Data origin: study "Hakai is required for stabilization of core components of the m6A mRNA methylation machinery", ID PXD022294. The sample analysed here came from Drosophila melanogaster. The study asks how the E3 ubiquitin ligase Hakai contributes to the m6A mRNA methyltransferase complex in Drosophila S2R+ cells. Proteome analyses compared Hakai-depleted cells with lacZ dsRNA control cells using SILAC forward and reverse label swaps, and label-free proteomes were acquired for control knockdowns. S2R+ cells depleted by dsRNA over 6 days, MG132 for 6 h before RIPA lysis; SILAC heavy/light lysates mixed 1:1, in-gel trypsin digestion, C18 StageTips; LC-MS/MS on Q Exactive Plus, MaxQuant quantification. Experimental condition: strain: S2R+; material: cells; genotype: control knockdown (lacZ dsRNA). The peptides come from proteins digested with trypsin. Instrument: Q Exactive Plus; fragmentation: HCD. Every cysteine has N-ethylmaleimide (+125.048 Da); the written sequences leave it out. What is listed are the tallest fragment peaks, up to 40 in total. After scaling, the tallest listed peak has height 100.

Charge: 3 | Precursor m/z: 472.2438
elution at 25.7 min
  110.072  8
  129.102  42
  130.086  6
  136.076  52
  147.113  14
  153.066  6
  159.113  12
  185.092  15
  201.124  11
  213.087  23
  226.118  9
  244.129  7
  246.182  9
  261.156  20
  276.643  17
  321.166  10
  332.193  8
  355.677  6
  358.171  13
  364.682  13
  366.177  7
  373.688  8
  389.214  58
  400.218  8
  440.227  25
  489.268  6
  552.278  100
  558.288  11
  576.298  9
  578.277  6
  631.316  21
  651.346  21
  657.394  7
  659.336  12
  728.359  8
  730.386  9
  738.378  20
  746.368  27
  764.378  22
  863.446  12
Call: KTTASSTSVYGANK (prob. 99%)
Modifications: none | Elemental formula: C59H99N17O23 | Intensity explained: 68%
Peak assignments: y1-H2O at 129.10 | y1-NH3 at 130.09 | immonium Y at 136.08 | y1 at 147.11 | y2-NH3 at 244.13 | y2 at 261.16 | y5++ at 276.64 | y3 at 332.19 | b8-H2O++ at 373.69 | y4 at 389.21 | b5 at 489.27 | y5 at 552.28 | b6-H2O at 558.29 | b6 at 576.30 | y6 at 651.35 | b7-H2O at 659.34 | y7 at 738.38 | b8-H2O at 746.37 | b8 at 764.38 | b9 at 863.45